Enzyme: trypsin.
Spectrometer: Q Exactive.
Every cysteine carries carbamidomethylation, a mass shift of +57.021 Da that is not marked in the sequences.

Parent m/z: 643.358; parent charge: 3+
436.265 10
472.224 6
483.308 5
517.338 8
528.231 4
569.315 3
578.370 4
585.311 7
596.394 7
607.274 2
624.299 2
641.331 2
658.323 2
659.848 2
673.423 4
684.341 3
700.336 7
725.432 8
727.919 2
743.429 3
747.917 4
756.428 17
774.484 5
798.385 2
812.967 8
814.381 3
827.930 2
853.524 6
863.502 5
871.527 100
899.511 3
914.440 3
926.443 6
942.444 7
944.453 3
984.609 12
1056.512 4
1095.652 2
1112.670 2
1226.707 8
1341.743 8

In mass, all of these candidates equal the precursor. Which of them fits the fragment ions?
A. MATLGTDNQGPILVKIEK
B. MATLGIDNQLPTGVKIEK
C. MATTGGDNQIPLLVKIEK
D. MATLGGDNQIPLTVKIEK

Candidate B. Tally of matched b and y ions: 5 for A, 14 for B, 3 for C and 5 for D.

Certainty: 99%
Interpreted peaks: y4 (517.338), y6 (673.423), y7 (774.484), y8 (871.527), y8^2 (436.265), y9 (984.609), y10 (1112.670), y11 (1226.707), y12 (1341.743), y13^2 (727.919), y14^2 (756.428), y15^2 (812.967), y16^2 (863.502), b9 (944.453), y8-18 (853.524), y10-17 (1095.652), y14-17^2 (747.917), b6-18 (569.315), b7-18 (684.341), b8-18 (798.385), b9-18 (926.443)